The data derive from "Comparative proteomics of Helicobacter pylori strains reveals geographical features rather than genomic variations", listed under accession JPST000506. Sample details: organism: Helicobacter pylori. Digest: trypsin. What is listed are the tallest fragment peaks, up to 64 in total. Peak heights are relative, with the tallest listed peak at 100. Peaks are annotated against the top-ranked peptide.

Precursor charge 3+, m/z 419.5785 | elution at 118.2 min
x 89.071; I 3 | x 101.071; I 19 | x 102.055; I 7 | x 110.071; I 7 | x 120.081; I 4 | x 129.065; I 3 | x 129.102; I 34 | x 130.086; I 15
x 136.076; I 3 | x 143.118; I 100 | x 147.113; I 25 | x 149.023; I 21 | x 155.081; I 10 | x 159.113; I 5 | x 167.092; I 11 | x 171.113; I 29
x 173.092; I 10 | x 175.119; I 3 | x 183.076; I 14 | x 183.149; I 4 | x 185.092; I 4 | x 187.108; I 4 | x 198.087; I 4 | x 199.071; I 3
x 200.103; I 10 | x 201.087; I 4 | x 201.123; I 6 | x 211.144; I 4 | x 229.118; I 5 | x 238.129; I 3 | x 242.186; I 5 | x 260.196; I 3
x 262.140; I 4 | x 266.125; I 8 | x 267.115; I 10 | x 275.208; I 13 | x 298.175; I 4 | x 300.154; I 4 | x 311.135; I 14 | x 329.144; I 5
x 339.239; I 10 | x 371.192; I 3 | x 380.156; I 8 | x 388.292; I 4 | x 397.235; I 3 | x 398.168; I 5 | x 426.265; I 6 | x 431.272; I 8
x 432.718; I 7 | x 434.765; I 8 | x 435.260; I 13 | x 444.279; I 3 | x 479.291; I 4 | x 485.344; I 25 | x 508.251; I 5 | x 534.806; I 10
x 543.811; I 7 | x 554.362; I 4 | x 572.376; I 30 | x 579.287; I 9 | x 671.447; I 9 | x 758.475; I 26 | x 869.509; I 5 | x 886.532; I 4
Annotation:
| m/z | ion |
|---|---|
| 143.12 | a2 |
| 129.10 | y1-H2O |
| 572.38 | y5 |
| 171.11 | b2 |
| 758.48 | y7 |
| 485.34 | y4 |
| 147.11 | y1 |
| 101.07 | imm(Q) |
| 130.09 | y1-NH3 |
| 311.14 | internal EAQ-H2O |
| 183.08 | internal EA-H2O |
| 275.21 | y2 |
| 435.26 | y8-NH3++ |
| 173.09 | internal EA-CO |
| 200.10 | internal AQ |
| 339.24 | internal PLK |
| 534.81 | y10-H2O++ |
| 671.45 | y6 |
| 434.77 | y8-H2O++ |
| 543.81 | y10++ |
| 102.06 | imm(E) |
| 201.12 | internal VE-CO |
| 159.11 | internal SV-CO |
| 869.51 | y8-NH3 |
| 329.14 | internal EAQ |
| 242.19 | internal LK |
| 229.12 | internal VE |
| 185.09 | internal SP |
| 479.29 | y9++ |
| 554.36 | y5-H2O |
| 298.18 | internal SPL |
| 388.29 | y3 |
| 187.11 | internal SV |
| 201.09 | internal EA |
| 300.15 | b3 |
| 886.53 | y8 |
| 211.14 | internal PL |
| 183.15 | internal PL-CO |
| 371.19 | b4 |
Proposed sequence: AVEAQSVSPLKK, 0.99
Mods: none
Molecular formula: C55H97N15O18
Monoisotopic mass: 1255.7136 Da
Error: +0.1 ppm
Matched intensity: 77%
Cleavages seen: 10 of 11
Order not shown by the fragments: A1-V2